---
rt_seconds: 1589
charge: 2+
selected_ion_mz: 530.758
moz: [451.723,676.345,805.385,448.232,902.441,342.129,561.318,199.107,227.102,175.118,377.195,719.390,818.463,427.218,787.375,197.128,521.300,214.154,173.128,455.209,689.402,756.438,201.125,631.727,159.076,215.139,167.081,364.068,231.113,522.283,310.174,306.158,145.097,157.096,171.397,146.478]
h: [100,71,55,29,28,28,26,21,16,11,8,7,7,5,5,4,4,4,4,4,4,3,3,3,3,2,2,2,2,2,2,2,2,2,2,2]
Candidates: {"ASPEDIAAMR": "near certain"}
PTMs: none
Molecular formula: C43H73N13O16S
Calculated mass: 1059.5019 Da
Intensity explained: 86%
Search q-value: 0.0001
Peak assignments: 159.08: b_2; 175.12: y_1; 199.11: internal-PE-CO; 227.10: internal-PE; 306.16: y_2; 342.13: internal-PED; 377.20: y_3; 448.23: y_4; 451.72: y_8^2; 455.21: internal-PEDI; 561.32: y_5; 676.35: y_6; 787.38: y_7-H2O; 805.39: y_7; 902.44: y_8

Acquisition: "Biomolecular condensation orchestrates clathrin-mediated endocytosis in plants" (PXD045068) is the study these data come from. The sample material stems from Arabidopsis thaliana. Experimental condition: strain: PSB-D; material: cell suspension culture. Proteins were digested with trypsin. The instrument used was Q Exactive.